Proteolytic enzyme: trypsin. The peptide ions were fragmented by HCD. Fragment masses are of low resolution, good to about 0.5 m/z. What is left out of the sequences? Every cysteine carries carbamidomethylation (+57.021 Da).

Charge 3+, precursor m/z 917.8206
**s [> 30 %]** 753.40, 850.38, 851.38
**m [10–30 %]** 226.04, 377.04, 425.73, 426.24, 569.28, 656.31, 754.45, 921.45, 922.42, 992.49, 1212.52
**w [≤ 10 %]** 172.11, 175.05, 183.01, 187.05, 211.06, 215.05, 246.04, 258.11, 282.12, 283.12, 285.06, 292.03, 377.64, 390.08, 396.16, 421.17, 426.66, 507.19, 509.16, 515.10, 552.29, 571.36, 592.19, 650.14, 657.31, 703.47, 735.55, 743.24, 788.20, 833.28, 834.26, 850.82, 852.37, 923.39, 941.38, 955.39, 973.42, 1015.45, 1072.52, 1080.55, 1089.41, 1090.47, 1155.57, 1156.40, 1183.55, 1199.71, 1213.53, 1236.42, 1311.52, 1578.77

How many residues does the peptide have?
The peptide is 26 residues long.

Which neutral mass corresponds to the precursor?
Computed: 2750.440 Da. Method: (m/z − 1.00728) × 3.

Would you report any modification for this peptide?
No modifications to list.

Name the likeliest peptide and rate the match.
ELGPQPLTHPLQEVGYAAPPSPPLSR
Match probability: 99%
Alternative assignments: none

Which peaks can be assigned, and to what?
175.05 = y1; 215.05 = a2; 226.04 = b2-NH3; 282.12 = b3-H2O; 377.04 = y7++; 425.73 = y8++; 507.19 = b5-H2O; 552.29 = y5-NH3; 569.28 = y5; 753.40 = y7; 754.45 = y7 13C; 850.38 = y8; 921.45 = y9; 922.42 = y9 13C; 955.39 = b9-H2O; 973.42 = b9; 992.49 = y10; 1155.57 = y11; 1156.40 = y11 13C; 1183.55 = b11; 1212.52 = y12; 1213.53 = y12 13C; 1578.77 = b15-H2O

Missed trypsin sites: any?
Missed cleavages: none.

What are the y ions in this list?
y1, y5, y7, y8, y9, y10, y11 and y12.